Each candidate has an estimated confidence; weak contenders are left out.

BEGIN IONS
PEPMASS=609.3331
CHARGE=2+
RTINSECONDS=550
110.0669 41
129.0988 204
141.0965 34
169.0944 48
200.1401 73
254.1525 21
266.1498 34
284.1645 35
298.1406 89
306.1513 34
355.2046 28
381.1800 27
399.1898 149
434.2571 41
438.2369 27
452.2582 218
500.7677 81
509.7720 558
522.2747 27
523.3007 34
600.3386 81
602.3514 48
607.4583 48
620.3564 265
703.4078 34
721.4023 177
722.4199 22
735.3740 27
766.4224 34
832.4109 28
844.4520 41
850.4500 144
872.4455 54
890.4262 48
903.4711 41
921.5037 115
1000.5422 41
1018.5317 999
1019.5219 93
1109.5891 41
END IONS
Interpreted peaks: 284.1645: y2 | 355.2046: y3 | 452.2582: y4 | 523.3007: y5 | 620.3564: y6 | 721.4023: y7 | 850.4500: y8 | 921.5037: y9 | 1018.5317: y10 | 509.7720: y10++ | 200.1401: b2 | 766.4224: b8 | 434.2571: y4-H2O | 703.4078: y7-H2O | 832.4109: y8-H2O | 903.4711: y9-H2O | 1000.5422: y10-H2O | 500.7677: y10-H2O++ | 600.3386: precursor-H2O++ | 169.0944: internal-PA | 266.1498: internal-PAP | 298.1406: internal-PAE | 399.1898: internal-PAET | 1019.5219: y10 isotope
Call: AKPAETPAPAHK (secure)
Molecular formula: C54H88N16O16 | Calculated monoisotopic mass: 1216.6564 Da | Precursor mass error: -3.9 ppm | Neutral mass: 1216.652 Da

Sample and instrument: Proteolysis was carried out with trypsin.